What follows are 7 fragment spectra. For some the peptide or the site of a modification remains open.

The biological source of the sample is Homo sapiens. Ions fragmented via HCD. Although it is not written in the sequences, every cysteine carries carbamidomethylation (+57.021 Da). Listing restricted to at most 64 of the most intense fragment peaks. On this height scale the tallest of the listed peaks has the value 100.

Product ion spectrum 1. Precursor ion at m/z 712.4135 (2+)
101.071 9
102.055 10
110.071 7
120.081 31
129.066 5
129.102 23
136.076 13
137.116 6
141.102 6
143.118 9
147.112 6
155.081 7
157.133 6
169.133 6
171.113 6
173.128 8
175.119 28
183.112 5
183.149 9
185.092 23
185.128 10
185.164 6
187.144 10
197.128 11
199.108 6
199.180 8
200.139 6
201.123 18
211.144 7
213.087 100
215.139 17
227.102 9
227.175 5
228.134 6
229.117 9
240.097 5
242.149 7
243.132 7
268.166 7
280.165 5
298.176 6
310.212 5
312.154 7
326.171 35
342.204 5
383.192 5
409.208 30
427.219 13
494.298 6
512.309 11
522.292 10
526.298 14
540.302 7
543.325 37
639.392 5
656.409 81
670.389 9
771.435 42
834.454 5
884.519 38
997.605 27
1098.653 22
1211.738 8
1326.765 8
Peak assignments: 175.119 (y1), 543.325 (y5), 656.409 (y6), 771.435 (y7), 884.519 (y8), 997.605 (y9), 1098.653 (y10), 1211.738 (y11), 1326.765 (y12), 213.087 (b2), 326.171 (b3), 427.219 (b4), 540.302 (b5), 526.298 (y5-NH3), 409.208 (b4-H2O), 522.292 (b5-H2O), 185.092 (a2), 298.176 (a3), 512.309 (a5), 143.118 (internal-GI-CO), 155.081 (internal-PG), 171.113 (internal-GI), 183.149 (internal-LP-CO), 187.144 (internal-LT-CO), 197.128 (internal-LT-H2O), 199.180 (internal-LI-CO), 201.123 (internal-DL-CO), 211.144 (internal-LP), 215.139 (internal-LT), 227.175 (internal-LI), 229.117 (internal-DL), 268.166 (internal-LPG), 342.204 (internal-LID), 383.192 (internal-DLPG)
Possible identities:
  PDLTLIDLPGITR | 0.65
  PDLTIIDLPGITR | 0.35
Leucine and isoleucine cannot be told apart here.

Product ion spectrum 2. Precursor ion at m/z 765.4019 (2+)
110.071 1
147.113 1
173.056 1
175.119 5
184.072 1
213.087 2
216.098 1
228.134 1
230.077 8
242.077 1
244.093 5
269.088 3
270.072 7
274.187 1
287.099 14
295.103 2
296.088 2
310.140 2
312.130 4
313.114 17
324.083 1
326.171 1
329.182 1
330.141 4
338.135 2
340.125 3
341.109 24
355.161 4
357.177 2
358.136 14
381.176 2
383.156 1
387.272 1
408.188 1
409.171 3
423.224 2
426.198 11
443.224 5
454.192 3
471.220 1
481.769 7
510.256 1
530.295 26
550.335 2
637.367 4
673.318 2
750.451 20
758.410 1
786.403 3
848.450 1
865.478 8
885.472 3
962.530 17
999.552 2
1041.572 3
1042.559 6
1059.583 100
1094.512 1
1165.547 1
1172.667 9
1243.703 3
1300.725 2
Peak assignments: 175.119 (y1), 274.187 (y2), 387.272 (y3), 550.335 (y4), 637.367 (y5), 750.451 (y6), 865.478 (y7), 962.530 (y8), 481.769 (y8^2), 1059.583 (y9), 530.295 (y9^2), 1172.667 (y10), 1243.703 (y11), 1300.725 (y12), 230.077 (b2), 287.099 (b3), 358.136 (b4), 471.220 (b5), 848.450 (y7-NH3), 1041.572 (y9-H2O), 1042.559 (y9-NH3), 269.088 (b3-H2O), 270.072 (b3-NH3), 340.125 (b4-H2O), 341.109 (b4-NH3), 454.192 (b5-NH3), 330.141 (a4), 443.224 (a5), 173.056 (internal-N[Deamidated]G), 213.087 (internal-PD), 244.093 (internal-N[Deamidated]GA), 310.140 (internal-PPD), 326.171 (internal-PDL), 357.177 (internal-N[Deamidated]GAL), 423.224 (internal-LPPD), 510.256 (internal-PPDLS), 673.318 (internal-PPDLSY)
Possible identities:
  NN[Deamidated]GALPPDLSYIVR | 0.95

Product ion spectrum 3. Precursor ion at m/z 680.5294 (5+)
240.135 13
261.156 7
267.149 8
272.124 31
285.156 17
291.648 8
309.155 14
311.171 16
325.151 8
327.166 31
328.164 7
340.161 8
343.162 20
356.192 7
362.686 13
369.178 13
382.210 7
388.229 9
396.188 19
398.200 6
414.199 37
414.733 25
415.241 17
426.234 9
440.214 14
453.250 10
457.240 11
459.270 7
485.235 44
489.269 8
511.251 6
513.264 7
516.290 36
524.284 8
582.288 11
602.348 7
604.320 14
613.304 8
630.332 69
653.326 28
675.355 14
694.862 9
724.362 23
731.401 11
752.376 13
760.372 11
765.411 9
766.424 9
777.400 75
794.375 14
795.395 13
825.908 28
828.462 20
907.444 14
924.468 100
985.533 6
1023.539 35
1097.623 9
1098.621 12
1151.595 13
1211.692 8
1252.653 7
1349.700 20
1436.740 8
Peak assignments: 388.229 (y3), 459.270 (y4), 516.290 (y5), 630.332 (y6), 777.400 (y7), 924.468 (y8), 1023.539 (y9), 1151.595 (y10), 1252.653 (y11), 1349.700 (y12), 675.355 (y12^2), 1436.740 (y13), 272.124 (b3), 343.162 (b4), 414.199 (b5), 485.235 (b6), 582.288 (b7), 653.326 (b8), 724.362 (b9), 795.395 (b10), 613.304 (y6-NH3), 760.372 (y7-NH3), 907.444 (y8-NH3), 325.151 (b4-H2O), 396.188 (b5-H2O), 457.240 (a6), 240.135 (internal-AAP), 285.156 (internal-ANV), 309.155 (internal-PTQ-H2O), 311.171 (internal-AAAP), 327.166 (internal-PTQ), 340.161 (internal-PNQ), 426.234 (internal-PTQV)
Possible identities:
  AEAAAAPAAASGPNQMSFTFASPTQVFFNGANVR | 0.99

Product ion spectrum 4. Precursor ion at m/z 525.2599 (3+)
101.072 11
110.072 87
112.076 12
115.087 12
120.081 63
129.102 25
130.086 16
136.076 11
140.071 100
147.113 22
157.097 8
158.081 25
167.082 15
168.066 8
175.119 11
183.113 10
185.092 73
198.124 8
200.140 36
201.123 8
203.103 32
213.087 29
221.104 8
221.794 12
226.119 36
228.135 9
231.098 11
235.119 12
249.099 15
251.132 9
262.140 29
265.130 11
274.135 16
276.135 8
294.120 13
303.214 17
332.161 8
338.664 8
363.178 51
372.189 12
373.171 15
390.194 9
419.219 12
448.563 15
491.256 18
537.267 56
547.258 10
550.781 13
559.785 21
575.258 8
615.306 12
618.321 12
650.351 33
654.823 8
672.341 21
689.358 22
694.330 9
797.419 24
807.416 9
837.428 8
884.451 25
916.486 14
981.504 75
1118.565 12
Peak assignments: 147.113 (y1), 262.140 (y2), 390.194 (y3), 537.267 (y4), 650.351 (y5), 797.419 (y6), 884.451 (y7), 981.504 (y8), 491.256 (y8^2), 1118.565 (y9), 559.785 (y9^2), 672.341 (y11^2), 448.563 (y11^3), 231.098 (b2), 129.102 (y1-H2O), 130.086 (y1-NH3), 372.189 (y3-H2O), 373.171 (y3-NH3), 550.781 (y9-H2O^2), 615.306 (y10-NH3^2), 213.087 (b2-H2O), 575.258 (b5-H2O), 203.103 (a2), 157.097 (internal-PS-CO), 167.082 (internal-PS-H2O), 185.092 (internal-PS), 198.124 (internal-PQ-CO), 226.119 (internal-PQ), 235.119 (internal-HP), 276.135 (internal-FQ), 332.161 (internal-PSF), 363.178 (internal-PQH), 547.258 (internal-PQHPS), 694.330 (internal-PQHPSF), 101.072 (imm Q), 110.072 (imm H), 120.081 (imm F)
Possible identities:
  Q[Deamidated]TPQHPSFLFQDK | 0.99

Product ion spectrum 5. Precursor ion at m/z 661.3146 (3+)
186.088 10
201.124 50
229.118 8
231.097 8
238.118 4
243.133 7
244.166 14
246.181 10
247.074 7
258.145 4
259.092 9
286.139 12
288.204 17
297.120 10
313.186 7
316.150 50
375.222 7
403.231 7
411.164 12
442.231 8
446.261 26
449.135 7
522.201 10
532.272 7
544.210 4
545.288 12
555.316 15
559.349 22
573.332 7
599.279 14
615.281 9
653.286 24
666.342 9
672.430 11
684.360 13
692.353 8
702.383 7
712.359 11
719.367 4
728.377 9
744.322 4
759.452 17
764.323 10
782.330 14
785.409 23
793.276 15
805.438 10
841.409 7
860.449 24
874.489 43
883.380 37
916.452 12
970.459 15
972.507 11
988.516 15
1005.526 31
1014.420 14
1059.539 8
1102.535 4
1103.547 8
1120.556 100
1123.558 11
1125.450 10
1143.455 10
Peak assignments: 246.181 (y2), 375.222 (y3), 446.261 (y4), 559.349 (y5), 672.430 (y6), 874.489 (y8), 1005.526 (y9), 1120.556 (y10), 1102.535 (y10-H2O), 316.150 (internal-SLD), 449.135 (internal-DMDS)
Possible identities:
  [Acetyl]-M[Oxidation]DNSRSLDMDSIIAEVK | 0.99

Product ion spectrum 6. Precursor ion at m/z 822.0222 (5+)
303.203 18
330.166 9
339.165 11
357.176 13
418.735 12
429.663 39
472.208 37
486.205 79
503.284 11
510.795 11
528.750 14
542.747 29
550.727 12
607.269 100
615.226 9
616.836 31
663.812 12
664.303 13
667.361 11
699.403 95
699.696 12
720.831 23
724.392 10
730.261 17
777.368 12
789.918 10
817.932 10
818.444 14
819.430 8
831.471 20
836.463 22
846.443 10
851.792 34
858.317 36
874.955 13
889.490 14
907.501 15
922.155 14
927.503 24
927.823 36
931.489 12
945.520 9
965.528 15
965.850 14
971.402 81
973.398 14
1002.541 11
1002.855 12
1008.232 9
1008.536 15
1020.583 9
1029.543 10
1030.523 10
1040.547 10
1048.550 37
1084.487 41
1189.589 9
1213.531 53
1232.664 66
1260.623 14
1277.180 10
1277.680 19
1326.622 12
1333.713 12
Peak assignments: 303.203 (y3), 503.284 (y5), 699.403 (y7), 836.463 (y8), 418.735 (y8^2), 907.501 (y9), 1020.583 (y10), 510.795 (y10^2), 1232.664 (y12), 616.836 (y12^2), 1333.713 (y13), 667.361 (y13^2), 817.932 (y16^2), 874.955 (y17^2), 931.489 (y18^2), 1048.550 (y20^2), 1277.180 (y24^2), 851.792 (y24^3), 927.503 (y26^3), 730.261 (b6), 858.317 (b7), 429.663 (b7^2), 971.402 (b8), 486.205 (b8^2), 1084.487 (b9), 542.747 (b9^2), 1213.531 (b10), 607.269 (b10^2), 1326.622 (b11), 663.812 (b11^2), 720.831 (b12^2), 777.368 (b13^2), 818.444 (y8-H2O), 819.430 (y8-NH3), 330.166 (internal-LSE), 357.176 (internal-DQL), 1277.680 (y24^2+i)
Possible identities:
  PGCHYDQLIEINLSELKPHINGPFTPDLAHPVAEVGK | 0.99

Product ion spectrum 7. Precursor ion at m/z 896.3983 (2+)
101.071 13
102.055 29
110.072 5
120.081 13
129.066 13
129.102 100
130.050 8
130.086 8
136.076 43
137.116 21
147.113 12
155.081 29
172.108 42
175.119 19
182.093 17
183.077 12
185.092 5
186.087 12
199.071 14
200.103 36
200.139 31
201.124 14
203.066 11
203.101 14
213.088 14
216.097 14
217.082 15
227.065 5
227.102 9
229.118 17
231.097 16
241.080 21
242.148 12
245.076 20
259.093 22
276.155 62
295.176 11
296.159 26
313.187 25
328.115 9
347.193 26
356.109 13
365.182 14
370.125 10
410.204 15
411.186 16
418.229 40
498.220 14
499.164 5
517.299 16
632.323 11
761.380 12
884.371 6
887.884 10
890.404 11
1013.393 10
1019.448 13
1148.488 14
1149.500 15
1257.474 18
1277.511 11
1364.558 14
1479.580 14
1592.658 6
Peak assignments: 276.155 (y2), 347.193 (y3), 418.229 (y4), 517.299 (y5), 632.323 (y6), 761.380 (y7), 890.404 (y8), 1019.448 (y9), 1148.488 (y10), 1364.558 (y12), 1479.580 (y13), 1592.658 (y14), 200.103 (b2), 313.187 (b3), 130.050 (y1-H2O), 182.093 (b2-H2O), 183.077 (b2-NH3), 295.176 (b3-H2O), 296.159 (b3-NH3), 410.204 (b4-H2O), 411.186 (b4-NH3), 498.220 (b5-NH3), 884.371 (b8-H2O), 1013.393 (b9-H2O), 1257.474 (b11-H2O), 101.071 (a1), 172.108 (a2), 887.884 (parent-NH3^2), 199.071 (internal-SE-H2O), 200.139 (internal-AK), 201.124 (internal-LD-CO), 203.066 (internal-DS), 217.082 (internal-SE), 227.065 (internal-ED-H2O), 229.118 (internal-LD), 231.097 (internal-EE-CO), 241.080 (internal-EE-H2O), 242.148 (internal-VAA), 245.076 (internal-ED), 259.093 (internal-EE), 102.055 (imm E), 1149.500 (y10+i)
Possible identities:
  QALDSEEEEEDVAAKE | 0.99